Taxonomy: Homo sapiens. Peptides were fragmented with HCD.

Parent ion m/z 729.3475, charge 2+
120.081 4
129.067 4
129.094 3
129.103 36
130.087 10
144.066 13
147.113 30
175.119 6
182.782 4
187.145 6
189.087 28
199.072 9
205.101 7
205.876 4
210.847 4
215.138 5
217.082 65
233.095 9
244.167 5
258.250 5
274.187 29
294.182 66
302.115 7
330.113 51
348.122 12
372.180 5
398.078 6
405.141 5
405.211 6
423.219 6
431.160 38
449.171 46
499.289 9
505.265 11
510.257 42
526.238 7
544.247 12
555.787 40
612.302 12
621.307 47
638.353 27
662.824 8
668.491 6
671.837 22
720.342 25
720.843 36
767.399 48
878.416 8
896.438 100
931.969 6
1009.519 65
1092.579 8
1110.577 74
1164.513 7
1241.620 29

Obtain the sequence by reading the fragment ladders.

Charge 2+ and m/z 729.3475 put the neutral mass of the precursor at 1456.680 Da.

We read the y series from the C-terminus, starting from water plus a proton (19.018):
y1 147.113: +128.095 = K
y2 294.182: +147.069 = F
y3 423.219: +129.037 = E
y4 510.257: +87.038 = S
y5 638.353: +128.096 = K
y6 767.399: +129.046 = E
y7 896.438: +129.039 = E
y8 1009.519: +113.081 = L/I
y9 1110.577: +101.058 = T
y10 1241.620: +131.043 = M
Remaining mass between the last y ion and MH+: 216.07 = maybe D + T, or E + S; order not shown

b-ion series, N-terminus onward, starting at 1.007 (a proton):
b2 217.082: +216.075 = maybe D + T, or E + S; order not shown
b3 348.122: +131.040 = M
b4 449.171: +101.049 = T
b? 1164.513: +715.342 = a gap (residues unknown)
What remains between the final b ion and the whole peptide (MH+, less water)? 275.16 = maybe F + K; order not shown

Combined: <gap 216.075>MTLEEKSEFK. These steps give only the mass of each gap. L stands for leucine or isoleucine, which have the same mass.

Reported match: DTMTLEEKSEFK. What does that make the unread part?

216.075: DT, 216.075 by calculation
The peptide's calculated mass is 1456.676 Da.

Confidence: confident, 99%
Ion assignments:
120.081: F immonium
129.103: y1-H2O
130.087: y1-NH3
147.113: y1
187.145: internal TL-CO
189.087: a2
199.072: b2-H2O
205.101: internal TM-CO
215.138: internal TL
217.082: b2
233.095: internal TM
294.182: y2
330.113: b3-H2O
348.122: b3
372.180: internal LEE
405.211: y3-H2O
423.219: y3
431.160: b4-H2O
449.171: b4
505.265: y8++
510.257: y4
544.247: b5-H2O
555.787: y9++
612.302: y10-H2O++
621.307: y10++
638.353: y5
662.824: y11-H2O++
671.837: y11++
720.342: parent-H2O++
720.843: parent-NH3++
767.399: y6
878.416: y7-H2O
896.438: y7
1009.519: y8
1110.577: y9
1164.513: b10
1241.620: y10